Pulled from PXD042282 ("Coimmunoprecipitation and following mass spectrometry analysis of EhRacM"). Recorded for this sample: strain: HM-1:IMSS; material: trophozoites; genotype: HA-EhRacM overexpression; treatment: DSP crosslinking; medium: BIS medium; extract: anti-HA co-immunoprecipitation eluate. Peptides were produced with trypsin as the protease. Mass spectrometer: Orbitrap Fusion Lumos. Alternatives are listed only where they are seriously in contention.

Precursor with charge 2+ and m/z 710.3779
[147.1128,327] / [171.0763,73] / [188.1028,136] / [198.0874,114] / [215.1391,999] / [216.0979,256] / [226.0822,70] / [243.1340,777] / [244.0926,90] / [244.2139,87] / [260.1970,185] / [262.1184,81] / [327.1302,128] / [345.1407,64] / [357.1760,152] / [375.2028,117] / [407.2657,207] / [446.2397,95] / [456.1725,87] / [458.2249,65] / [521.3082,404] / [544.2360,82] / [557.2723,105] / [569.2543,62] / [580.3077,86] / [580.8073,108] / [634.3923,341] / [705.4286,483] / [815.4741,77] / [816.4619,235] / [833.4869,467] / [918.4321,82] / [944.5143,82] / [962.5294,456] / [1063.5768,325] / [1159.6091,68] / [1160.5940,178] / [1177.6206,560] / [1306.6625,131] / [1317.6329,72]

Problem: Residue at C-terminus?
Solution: Lysine, i.e. K.

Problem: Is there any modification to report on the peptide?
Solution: None.

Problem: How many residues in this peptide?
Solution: A total of 12 residues.

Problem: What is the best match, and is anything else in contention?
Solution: LENTEQALNFIK - 99%

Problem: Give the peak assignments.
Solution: 147.1128 y1+, 188.1028 internal-NT-CO, 198.0874 internal-NT-H2O, 215.1391 a2+, 216.0979 internal-NT, 226.0822 internal-EN-H2O, 243.1340 b2+, 244.0926 internal-EN, 260.1970 y2+, 262.1184 internal-NF, 327.1302 internal-ENT-H2O, 345.1407 internal-ENT, 357.1760 b3+, 375.2028 internal-LNF, 407.2657 y3+, 446.2397 internal-ALNF, 458.2249 b4+, 521.3082 y4+, 569.2543 b5-H2O+, 580.3077 y10-H2O++, 580.8073 y10-H2O++ 13C, 634.3923 y5+, 705.4286 y6+, 816.4619 y7-NH3+, 833.4869 y7+, 944.5143 y8-H2O+, 962.5294 y8+, 1063.5768 y9+, 1159.6091 y10-H2O+, 1160.5940 y10-NH3+, 1177.6206 y10+, 1306.6625 y11+

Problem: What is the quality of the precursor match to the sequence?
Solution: Using the theoretical m/z of 710.3775, one obtains an error of +0.5 ppm.

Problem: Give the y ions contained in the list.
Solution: y1, y2, y3, y4, y5, y6, y7, y8, y9, y10 and y11.